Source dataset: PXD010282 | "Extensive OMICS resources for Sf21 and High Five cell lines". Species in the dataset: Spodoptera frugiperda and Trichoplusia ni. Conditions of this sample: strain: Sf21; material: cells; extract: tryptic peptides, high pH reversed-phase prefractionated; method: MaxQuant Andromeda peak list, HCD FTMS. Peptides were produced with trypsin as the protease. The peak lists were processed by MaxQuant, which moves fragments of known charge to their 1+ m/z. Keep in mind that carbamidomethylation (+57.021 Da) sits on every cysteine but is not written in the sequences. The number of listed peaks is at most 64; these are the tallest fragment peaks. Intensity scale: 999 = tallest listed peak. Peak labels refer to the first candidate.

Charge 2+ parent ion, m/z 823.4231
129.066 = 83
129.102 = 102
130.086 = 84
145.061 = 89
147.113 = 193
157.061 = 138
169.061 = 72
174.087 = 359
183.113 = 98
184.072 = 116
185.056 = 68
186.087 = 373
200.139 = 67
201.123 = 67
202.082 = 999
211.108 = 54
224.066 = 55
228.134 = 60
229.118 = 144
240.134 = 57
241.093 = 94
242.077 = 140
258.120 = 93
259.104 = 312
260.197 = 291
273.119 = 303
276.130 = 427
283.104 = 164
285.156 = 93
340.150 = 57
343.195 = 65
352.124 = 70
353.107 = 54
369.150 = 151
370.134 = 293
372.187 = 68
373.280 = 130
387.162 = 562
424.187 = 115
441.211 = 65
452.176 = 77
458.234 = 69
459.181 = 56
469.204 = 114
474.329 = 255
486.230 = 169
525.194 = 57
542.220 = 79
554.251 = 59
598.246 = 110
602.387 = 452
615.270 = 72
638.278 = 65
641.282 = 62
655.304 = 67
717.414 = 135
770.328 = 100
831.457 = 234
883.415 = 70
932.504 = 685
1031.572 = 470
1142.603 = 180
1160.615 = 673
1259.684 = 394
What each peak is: 147.113 y1 +K; 260.197 y2 +L; 373.280 y3 +I; 474.329 y4 +T; 602.387 y6 +GA; 717.414 y7 +D; 831.457 y8 +N; 932.504 y9 +T; 1031.572 y10 +V; 1160.615 y11 +E; 1259.684 y12 +V; 202.082 b2 +NS; 259.104 b3 +G; 387.162 b4 +Q; 486.230 b5 +V; 615.270 b6 +E; 129.102 y1-H2O; 130.086 y1-NH3; 1142.603 y11-H2O; 184.072 b2-H2O; 185.056 b2-NH3; 241.093 b3-H2O; 242.077 b3-NH3; 369.150 b4-H2O; 370.134 b4-NH3; 469.204 b5-NH3; 598.246 b6-NH3; 174.087 a2; 458.234 a5; 129.066 int. GA; 145.061 int. SG; 183.113 int. VT-H2O; 186.087 int. GQ; 200.139 int. QV-CO; 201.123 int. VT; 211.108 int. VE-H2O; 228.134 int. QV; 229.118 int. VE; 273.119 int. SGQ; 285.156 int. GQV; 343.195 int. GATI; 372.187 int. SGQV
Sequence: NSGQVEVTNDGATILK
How sure: very strong
Other candidates: none close
PTMs: none
Calculated mass: 1644.8319 Da
Precursor error: -0.1 ppm
Matched intensity: 82%
Bond coverage: 13 of 15
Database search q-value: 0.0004
Species: Spodoptera frugiperda
Precursor neutral mass: 1644.832 Da
Order not fixed by the main ion series: N1-S2, G11-A12